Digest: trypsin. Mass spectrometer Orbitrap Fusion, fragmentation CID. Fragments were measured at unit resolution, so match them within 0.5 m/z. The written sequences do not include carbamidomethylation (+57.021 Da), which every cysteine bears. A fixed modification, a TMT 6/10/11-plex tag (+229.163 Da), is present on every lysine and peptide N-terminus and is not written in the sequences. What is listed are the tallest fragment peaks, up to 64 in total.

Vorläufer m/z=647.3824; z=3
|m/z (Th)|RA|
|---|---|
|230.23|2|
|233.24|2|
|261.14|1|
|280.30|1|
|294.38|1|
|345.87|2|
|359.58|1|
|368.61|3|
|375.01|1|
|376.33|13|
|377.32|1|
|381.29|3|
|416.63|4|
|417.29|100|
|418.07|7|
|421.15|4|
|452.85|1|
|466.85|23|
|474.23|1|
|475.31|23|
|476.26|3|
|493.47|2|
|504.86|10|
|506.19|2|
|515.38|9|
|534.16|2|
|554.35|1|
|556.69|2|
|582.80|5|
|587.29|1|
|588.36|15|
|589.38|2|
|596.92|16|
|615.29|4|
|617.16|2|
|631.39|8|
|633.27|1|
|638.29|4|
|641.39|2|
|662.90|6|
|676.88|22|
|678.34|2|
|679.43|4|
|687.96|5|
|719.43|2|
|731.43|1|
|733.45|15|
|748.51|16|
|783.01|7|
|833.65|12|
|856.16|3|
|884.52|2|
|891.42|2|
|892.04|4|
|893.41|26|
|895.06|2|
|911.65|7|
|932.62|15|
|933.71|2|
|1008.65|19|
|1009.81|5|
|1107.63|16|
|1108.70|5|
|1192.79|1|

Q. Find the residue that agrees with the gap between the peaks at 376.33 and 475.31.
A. Gap 98.98: valine (V), residue mass 99.07.

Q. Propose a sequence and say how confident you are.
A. KMDVPYCIVK
How sure: very strong

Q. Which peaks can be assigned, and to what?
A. 376.33 -> y1 | 377.32 -> y1 isotope | 417.29 -> b3(2+) | 466.85 -> b4(2+) | 475.31 -> y2 | 476.26 -> y2 isotope | 504.86 -> y6(2+) | 515.38 -> b5(2+) | 588.36 -> y3 | 589.38 -> y3 isotope | 596.92 -> b6(2+) | 676.88 -> b7(2+) | 733.45 -> b8(2+) | 748.51 -> y4 | 783.01 -> b9(2+) | 833.65 -> b3 | 911.65 -> y5 | 932.62 -> b4 | 933.71 -> b4 isotope | 1008.65 -> y6 | 1009.81 -> y6 isotope | 1107.63 -> y7 | 1108.70 -> y7 isotope

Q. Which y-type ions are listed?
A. y1, y2, y3, y4, y5, y6 and y7.

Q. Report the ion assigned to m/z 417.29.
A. The ion b3(2+) gives the peak at m/z 417.29; it corresponds to the first 3 residues (KMD), charge 2+.